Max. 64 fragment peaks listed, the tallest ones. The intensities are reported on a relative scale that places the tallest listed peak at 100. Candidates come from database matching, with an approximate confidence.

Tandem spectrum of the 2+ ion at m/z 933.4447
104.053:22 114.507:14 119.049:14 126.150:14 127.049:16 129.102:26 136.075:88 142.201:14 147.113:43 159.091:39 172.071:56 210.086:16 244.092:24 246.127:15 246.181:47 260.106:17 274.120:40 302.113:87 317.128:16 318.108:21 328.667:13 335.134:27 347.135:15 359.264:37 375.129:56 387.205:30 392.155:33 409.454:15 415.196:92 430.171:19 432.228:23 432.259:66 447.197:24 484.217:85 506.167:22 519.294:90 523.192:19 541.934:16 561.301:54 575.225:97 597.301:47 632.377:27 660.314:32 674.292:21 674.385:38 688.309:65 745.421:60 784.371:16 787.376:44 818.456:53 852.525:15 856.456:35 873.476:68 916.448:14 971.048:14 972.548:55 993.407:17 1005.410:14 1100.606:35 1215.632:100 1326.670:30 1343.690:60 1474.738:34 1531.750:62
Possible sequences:
1. GNYGMQDQVQALEWVK: 99%
Mods: none | Formula: C82H124N22O26S | Monoisotopic mass: 1864.8778 Da | Precursor mass error: -1.6 ppm
Interpreted peaks:
104.053 22 Imm-M
114.507 14 unassigned
119.049 14 unassigned
126.150 14 unassigned
127.049 16 unassigned
129.102 26 y1-H2O+
136.075 88 Imm-Y
142.201 14 unassigned
147.113 43 y1+
159.091 39 Imm-W
172.071 56 b2+
210.086 16 unassigned
244.092 24 int(QD)
246.127 15 unassigned
246.181 47 y2+
260.106 17 int(MQ)
274.120 40 unassigned
302.113 87 unassigned
317.128 16 int(GMQ)
318.108 21 b3-NH3+
328.667 13 unassigned
335.134 27 b3+
347.135 15 unassigned
359.264 37 unassigned
375.129 56 b4-NH3+
387.205 30 unassigned
392.155 33 b4+
409.454 15 unassigned
415.196 92 int(EWV)
430.171 19 unassigned
432.228 23 unassigned
432.259 66 y3+
447.197 24 unassigned
484.217 85 unassigned
506.167 22 b5-NH3+
519.294 90 unassigned
523.192 19 b5+
541.934 16 unassigned
561.301 54 y4+
575.225 97 unassigned
597.301 47 unassigned
632.377 27 unassigned
660.314 32 unassigned
674.292 21 unassigned
674.385 38 y5+
688.309 65 unassigned
745.421 60 y6+
784.371 16 unassigned
787.376 44 unassigned
818.456 53 unassigned
852.525 15 unassigned
856.456 35 y7-NH3+
873.476 68 y7+
916.448 14 unassigned
971.048 14 unassigned
972.548 55 y8+
993.407 17 b9+
1005.410 14 unassigned
1100.606 35 y9+
1215.632 100 y10+
1326.670 30 y11-NH3+
1343.690 60 y11+
1474.738 34 y12+
1531.750 62 y13+

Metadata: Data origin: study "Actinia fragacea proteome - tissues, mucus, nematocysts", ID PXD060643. Sample source (organism): Actinia fragacea. The peptides result from digestion with trypsin. Spectrometer: Q Exactive HF.